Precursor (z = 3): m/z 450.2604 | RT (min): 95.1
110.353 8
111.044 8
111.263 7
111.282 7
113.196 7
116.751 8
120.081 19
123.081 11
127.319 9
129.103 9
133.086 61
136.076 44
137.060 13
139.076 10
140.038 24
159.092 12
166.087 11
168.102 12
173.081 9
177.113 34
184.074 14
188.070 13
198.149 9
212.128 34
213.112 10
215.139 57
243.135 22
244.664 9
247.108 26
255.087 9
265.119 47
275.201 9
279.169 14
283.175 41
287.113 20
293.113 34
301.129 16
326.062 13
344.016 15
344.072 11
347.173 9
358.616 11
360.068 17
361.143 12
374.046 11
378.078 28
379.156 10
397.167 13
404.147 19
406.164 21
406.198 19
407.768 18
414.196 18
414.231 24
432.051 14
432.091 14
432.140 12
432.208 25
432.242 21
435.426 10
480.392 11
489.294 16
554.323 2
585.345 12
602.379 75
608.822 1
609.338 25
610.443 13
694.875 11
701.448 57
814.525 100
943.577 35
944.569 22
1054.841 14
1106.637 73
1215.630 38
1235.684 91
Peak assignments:
136.076,imm. Y
159.092,imm. W
215.139,a2
243.135,b2
406.198,b3
407.768,y6^2
489.294,y3
602.379,y4
609.338,y9-18^2
701.448,y5
814.525,y6
943.577,y7
1106.637,y8
1235.684,y9
Best match: IEYELVLRKW
Certainty: confident, 99%
Other candidates: none close
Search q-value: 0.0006 | Protein's organism: Homo sapiens

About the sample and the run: This sample is of Homo sapiens origin. The sample: material: primary tumor tissue (colon); clinical group: colorectal signet ring cell carcinoma; extract: HLA class I peptides (W6/32 immunoprecipitation). No protease was added before measurement. The experiment used Orbitrap Ascend as its mass spectrometer.